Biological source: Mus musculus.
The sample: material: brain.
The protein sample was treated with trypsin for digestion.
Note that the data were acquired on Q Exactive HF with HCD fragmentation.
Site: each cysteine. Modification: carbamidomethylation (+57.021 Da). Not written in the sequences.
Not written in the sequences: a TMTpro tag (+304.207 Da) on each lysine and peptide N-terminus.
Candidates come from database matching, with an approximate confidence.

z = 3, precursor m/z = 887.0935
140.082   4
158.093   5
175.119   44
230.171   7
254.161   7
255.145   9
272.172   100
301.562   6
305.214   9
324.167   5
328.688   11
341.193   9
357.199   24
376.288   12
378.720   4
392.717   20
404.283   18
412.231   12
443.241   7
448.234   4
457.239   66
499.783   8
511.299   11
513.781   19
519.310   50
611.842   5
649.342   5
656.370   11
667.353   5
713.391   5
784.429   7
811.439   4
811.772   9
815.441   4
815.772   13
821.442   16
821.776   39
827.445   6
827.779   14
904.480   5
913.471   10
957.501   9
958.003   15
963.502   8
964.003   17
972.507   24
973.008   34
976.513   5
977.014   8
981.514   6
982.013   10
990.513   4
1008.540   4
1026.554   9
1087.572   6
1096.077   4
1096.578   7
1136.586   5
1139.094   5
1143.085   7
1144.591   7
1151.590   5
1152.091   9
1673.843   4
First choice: VDHGAEIIT[Phospho]QSPSRSSVAS[Phospho]PR with an M+1 precursor
Confidence in the match: tentative
Other candidates: VDHGAEIITQS[Phospho]PSRSSVAS[Phospho]PR with an M+1 precursor (doubtful); VDHGAEIITQSPS[Phospho]RSSVAS[Phospho]PR with an M+1 precursor (doubtful); VDHGAEIITQSPSRSS[Phospho]VAS[Phospho]PR with an M+1 precursor (doubtful)
Organism: Mus musculus
Neutral mass: 2658.259 Da (M+1 peak)
Fragment ions (first sequence): 158.09 is y1-NH3+, 175.12 is y1+, 254.16 is y2-H2O+, 255.15 is y2-NH3+, 272.17 is y2+, 305.21 is intact tag, 328.69 is b3++, 341.19 is y3-H3PO4+, 357.20 is b4++, 376.29 is a1+, 392.72 is b5++, 404.28 is b1+, 412.23 is y4-H3PO4+, 448.23 is b6-H2O++, 457.24 is b6++, 511.30 is y5-H3PO4+, 513.78 is b7++, 519.31 is b2+, 611.84 is b9-H3PO4++, 656.37 is b3+, 713.39 is b4+, 784.43 is b5+, 913.47 is b6+, 976.51 is b16-H3PO4++, 977.01 is b16-H3PO4++ M+1, 1008.54 is b7-H2O+, 1026.55 is b7+